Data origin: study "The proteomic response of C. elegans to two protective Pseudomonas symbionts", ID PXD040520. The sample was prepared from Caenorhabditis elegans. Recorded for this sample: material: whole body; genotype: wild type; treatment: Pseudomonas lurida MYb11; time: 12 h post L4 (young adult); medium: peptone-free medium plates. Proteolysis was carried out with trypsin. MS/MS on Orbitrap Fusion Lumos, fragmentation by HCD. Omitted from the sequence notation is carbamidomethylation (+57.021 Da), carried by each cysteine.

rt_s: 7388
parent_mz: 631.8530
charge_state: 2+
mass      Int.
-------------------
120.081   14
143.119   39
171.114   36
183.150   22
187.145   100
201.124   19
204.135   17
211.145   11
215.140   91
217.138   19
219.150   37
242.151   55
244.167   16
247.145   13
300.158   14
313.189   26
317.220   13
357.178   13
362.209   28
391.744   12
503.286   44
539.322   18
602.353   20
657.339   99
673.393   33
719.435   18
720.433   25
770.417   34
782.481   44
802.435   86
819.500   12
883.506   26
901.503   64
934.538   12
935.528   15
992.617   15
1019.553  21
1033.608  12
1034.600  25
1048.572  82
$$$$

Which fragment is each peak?
a2 at 187.145, b2 at 215.140, y8 at 802.435, y10 at 1048.572, y9 at 901.503, y5 at 503.286, internal-AV-CO at 143.119, internal-FV-CO at 219.150, internal-AV at 171.114, y7 at 673.393, b3 at 362.209, y6 at 602.353, y2 at 204.135, imm. F at 120.081, internal-VEA at 300.158, internal-FV at 247.145, internal-EAVG at 357.178, y3 at 317.220

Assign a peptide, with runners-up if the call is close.
TLFVEAVGEIGK
Match probability: 0.99

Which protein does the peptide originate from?
S-methyl-5'-thioadenosine phosphorylase (B0228.7, Q09438), residues 240 to 251.

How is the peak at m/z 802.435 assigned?
m/z: 802.435 | Ion: y8 | Description: the last 8 residues (EAVGEIGK), charge 1+

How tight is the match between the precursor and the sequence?
Expected m/z 631.8532; deviation -0.3 ppm.